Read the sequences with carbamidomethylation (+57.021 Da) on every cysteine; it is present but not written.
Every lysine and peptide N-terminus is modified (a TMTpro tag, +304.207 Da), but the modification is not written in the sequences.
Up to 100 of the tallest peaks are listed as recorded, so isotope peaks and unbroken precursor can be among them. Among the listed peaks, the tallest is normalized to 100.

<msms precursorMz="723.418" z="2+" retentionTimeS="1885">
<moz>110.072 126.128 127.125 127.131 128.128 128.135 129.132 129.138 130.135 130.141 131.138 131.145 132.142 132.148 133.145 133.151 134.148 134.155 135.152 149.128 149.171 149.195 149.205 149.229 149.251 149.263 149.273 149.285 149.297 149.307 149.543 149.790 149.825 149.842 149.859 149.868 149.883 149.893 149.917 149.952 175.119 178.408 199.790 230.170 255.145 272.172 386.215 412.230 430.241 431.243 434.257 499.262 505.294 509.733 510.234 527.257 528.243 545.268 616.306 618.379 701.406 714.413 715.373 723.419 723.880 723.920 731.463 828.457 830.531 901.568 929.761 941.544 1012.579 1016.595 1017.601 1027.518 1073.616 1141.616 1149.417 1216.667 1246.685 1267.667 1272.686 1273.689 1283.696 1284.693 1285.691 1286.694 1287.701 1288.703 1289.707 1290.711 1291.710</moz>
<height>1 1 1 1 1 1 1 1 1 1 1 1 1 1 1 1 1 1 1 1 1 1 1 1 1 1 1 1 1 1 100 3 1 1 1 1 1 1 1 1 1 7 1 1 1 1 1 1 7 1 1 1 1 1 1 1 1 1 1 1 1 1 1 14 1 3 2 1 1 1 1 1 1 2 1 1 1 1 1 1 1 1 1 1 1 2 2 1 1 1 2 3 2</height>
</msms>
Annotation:
- 175.119: y1 +R
- 272.172: y2 +P
- 430.241: y4 +GT
- 545.268: y5 +N[+0.9840]
- 616.306: y6 +A
- 715.373: y7 +V
- 828.457: y8 +L
- 941.544: y9 +L
- 1012.579: y10 +A
- 434.257: b1 +E
- 505.294: b2 +A
- 618.379: b3 +L
- 731.463: b4 +L
- 830.531: b5 +V
- 901.568: b6 +A
- 1016.595: b7 +N[+0.9840]
- 1073.616: b8 +G
- 255.145: y2-NH3
- 412.230: y4-H2O
- 527.257: y5-H2O
- 528.243: y5-NH3
- 714.413: prec-H2O²⁺
- 723.419: prec²⁺
- 126.128: reporter ion
- 127.125: reporter ion
- 127.131: reporter ion
- 128.128: reporter ion
- 128.135: reporter ion
- 129.132: reporter ion
- 129.138: reporter ion
- 130.135: reporter ion
- 130.141: reporter ion
- 131.138: reporter ion
- 131.145: reporter ion
- 132.142: reporter ion
- 132.148: reporter ion
- 133.145: reporter ion
- 133.151: reporter ion
- 134.148: reporter ion
- 134.155: reporter ion
- 135.152: reporter ion
- 431.243: y4 iso1
- 723.920: prec²⁺ iso1
- 1017.601: b7 iso1
Interpretation: EALLVAN[+0.9840]GTPR
Certainty: 0.90
Modified residues: deamidation on N7 | Molecular formula: C57[13C]7H109N15[15N]2O20 | Share of listed intensity explained: 32% | Protein: Aldehyde dehydrogenase family 16 member A1 (ALDH16A1, Q8IZ83) | Protein positions: 414-424 | Order taken from the database: none

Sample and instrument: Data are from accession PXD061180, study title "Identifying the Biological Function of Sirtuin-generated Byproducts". Organism: Homo sapiens. Experimental condition: strain: HCT116; material: cell lysate; extract: soluble fraction after 48-58 °C heat gradient; multiplexed treatments: water control, O-acetyl-ADP-ribose, ADP-ribose, nicotinamide, NAD, AMP (1 mM each). The digestion used trypsin. Data were collected with HCD fragmentation on Orbitrap Fusion Lumos.